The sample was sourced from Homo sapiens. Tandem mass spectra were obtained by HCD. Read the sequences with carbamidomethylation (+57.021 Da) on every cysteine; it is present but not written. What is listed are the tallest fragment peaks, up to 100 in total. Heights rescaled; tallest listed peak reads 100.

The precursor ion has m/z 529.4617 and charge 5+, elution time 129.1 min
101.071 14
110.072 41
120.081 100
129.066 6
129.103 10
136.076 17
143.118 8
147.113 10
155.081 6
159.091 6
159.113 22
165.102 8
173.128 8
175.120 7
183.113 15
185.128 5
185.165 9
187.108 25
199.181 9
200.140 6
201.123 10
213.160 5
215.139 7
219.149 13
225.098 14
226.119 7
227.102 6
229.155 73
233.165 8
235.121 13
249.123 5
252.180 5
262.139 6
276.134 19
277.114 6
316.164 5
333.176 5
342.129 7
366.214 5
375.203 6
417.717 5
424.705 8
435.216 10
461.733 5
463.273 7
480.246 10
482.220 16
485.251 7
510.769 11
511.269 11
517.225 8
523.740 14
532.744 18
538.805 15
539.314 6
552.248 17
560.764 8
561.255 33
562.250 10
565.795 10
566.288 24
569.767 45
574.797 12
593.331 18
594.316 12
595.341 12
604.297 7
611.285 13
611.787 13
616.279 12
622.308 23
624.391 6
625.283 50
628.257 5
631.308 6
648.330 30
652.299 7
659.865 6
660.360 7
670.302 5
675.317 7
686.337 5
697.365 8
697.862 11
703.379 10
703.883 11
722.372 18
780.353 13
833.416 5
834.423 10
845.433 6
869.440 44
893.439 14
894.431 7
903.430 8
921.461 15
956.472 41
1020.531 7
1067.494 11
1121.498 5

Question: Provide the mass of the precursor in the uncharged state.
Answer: 2642.272 Da, calculated as (m/z − 1.00728) × 5.

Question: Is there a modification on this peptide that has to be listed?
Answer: No modification to report.

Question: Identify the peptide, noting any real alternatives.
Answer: HSLFHPEDTGQVFQVSHSFPHPL (confident, 99%)

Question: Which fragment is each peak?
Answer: Q immonium (101.07), H immonium (110.07), F immonium (120.08), internal VS-CO (159.11), internal SL-CO (173.13), internal SL-H2O (183.11), internal VS (187.11), internal SL (201.12), b2 (225.10), internal PE (227.10), y2 (229.16), internal HP (235.12), internal FQ (276.13), internal PED (342.13), y3 (366.21), internal QVF (375.20), y7++ (417.72), b7++ (424.71), y4 (463.27), b8++ (482.22), b4 (485.25), y9++ (510.77), y9++ 13C (511.27), b9-H2O++ (523.74), b9++ (532.74), b10-H2O++ (552.25), b10++ (561.26), y10-H2O++ (565.80), y10-NH3++ (566.29), y10++ (574.80), a5 (594.32), b5-H2O (604.30), b11-H2O++ (616.28), b5 (622.31), b11++ (625.28), internal PEDTGQ (628.26), y11++ (648.33), y6 (697.37), y12++ (697.86), y7 (834.42), y8 (921.46), y9 (1020.53), b10 (1121.50)

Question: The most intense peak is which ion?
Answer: The m/z 120.081 peak is F immonium, meaning the immonium ion of phenylalanine.

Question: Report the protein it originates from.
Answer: Prostate-specific antigen (KLK3, P07288), residues 78 to 100.

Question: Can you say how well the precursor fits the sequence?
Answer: m/z calculated: 529.4606. Resulting error: +2.1 ppm.